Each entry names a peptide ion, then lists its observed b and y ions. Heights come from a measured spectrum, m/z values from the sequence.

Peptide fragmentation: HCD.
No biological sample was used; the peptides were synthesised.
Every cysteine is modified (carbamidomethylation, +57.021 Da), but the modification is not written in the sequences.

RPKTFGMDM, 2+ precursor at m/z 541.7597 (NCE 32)
mz 150.058 I 39 id y1
mz 254.161 I 13 id b2
mz 265.085 I 50 id y2
mz 344.200 I 3 id b6++
mz 382.256 I 11 id b3
mz 396.126 I 4 id y3
mz 409.721 I 8 id b7++
mz 453.147 I 3 id y4
mz 467.234 I 100 id b8++
mz 483.304 I 7 id b4
mz 600.216 I 3 id y5
mz 630.372 I 17 id b5
mz 687.394 I 23 id b6
mz 818.434 I 46 id b7
mz 829.358 I 3 id y7
mz 926.411 I 5 id y8
mz 933.461 I 40 id b8

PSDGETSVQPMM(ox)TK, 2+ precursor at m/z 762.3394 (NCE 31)
mz 147.113 I 8 id y1
mz 185.092 I 23 id b2
mz 248.160 I 14 id y2
mz 300.119 I 24 id b3
mz 357.140 I 11 id b4
mz 395.196 I 14 id y3
mz 486.183 I 33 id b5
mz 526.236 I 6 id y4
mz 587.231 I 12 id b6
mz 623.289 I 100 id y5
mz 670.297 I 12 id y12++
mz 674.263 I 5 id b7
mz 751.348 I 17 id y6
mz 773.331 I 8 id b8
mz 850.416 I 10 id y7
mz 901.390 I 17 id b9
mz 937.448 I 19 id y8
mz 1038.496 I 28 id y9
mz 1167.538 I 7 id y10
mz 1224.560 I 10 id y11
mz 1276.518 I 4 id b12
mz 1339.587 I 13 id y12
mz 1426.619 I 15 id y13

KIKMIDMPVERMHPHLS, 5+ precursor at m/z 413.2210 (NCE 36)
mz 106.050 I 77 id y1
mz 110.071 I 100 id imm H
mz 219.134 I 8 id y2
mz 227.126 I 5 id y4++
mz 242.186 I 14 id b2
mz 307.707 I 1 id b5++
mz 356.193 I 14 id y3
mz 365.220 I 14 id b6++
mz 370.281 I 6 id b3
mz 401.541 I 15 id y10+++
mz 439.227 I 2 id y7++
mz 445.222 I 1 id y11+++
mz 447.918 I 1 id b11+++
mz 453.246 I 26 id y4
mz 501.322 I 4 id b4
mz 503.748 I 13 id y8++
mz 537.284 I 2 id b13+++
mz 553.282 I 13 id y9++
mz 601.809 I 39 id y10++
mz 614.406 I 2 id b5
mz 667.329 I 3 id y11++
mz 724.842 I 6 id y12++
mz 729.433 I 7 id b6
mz 736.893 I 2 id b12++
mz 805.422 I 3 id b13++
mz 860.473 I 2 id b7

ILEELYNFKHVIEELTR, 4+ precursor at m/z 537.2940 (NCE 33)
mz 175.119 I 19 id y1
mz 227.175 I 37 id b2
mz 276.167 I 23 id y2
mz 389.251 I 21 id y3
mz 485.261 I 13 id b4
mz 498.777 I 27 id y8++
mz 516.944 I 8 id y12+++
mz 518.293 I 35 id y4
mz 554.638 I 7 id y13+++
mz 562.825 I 19 id y9++
mz 597.653 I 6 id y14+++
mz 636.359 I 20 id y10++
mz 640.667 I 14 id y15+++
mz 647.336 I 93 id y5
mz 678.362 I 11 id y16+++
mz 693.380 I 51 id y11++
mz 693.874 I 41 id b11++
mz 760.420 I 100 id y6
mz 761.408 I 30 id b6
mz 774.912 I 85 id y12++
mz 831.454 I 56 id y13++
mz 859.488 I 47 id y7
mz 895.975 I 48 id y14++
mz 960.497 I 18 id y15++
mz 996.547 I 68 id y8
mz 1124.642 I 10 id y9

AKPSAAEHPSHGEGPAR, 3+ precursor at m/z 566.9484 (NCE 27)
mz 175.119 I 1 id y1
mz 200.139 I 12 id b2
mz 362.180 I 1 id y7++
mz 400.230 I 2 id y4
mz 405.696 I 1 id y8++
mz 454.223 I 4 id y9++
mz 522.752 I 3 id y10++
mz 586.294 I 2 id y6
mz 587.273 I 1 id y11++
mz 622.792 I 2 id y12++
mz 658.311 I 4 id y13++
mz 701.827 I 9 id y14++
mz 723.353 I 1 id y7
mz 750.353 I 100 id y15++
mz 792.400 I 1 id b8
mz 907.438 I 6 id y9
mz 1044.497 I 2 id y10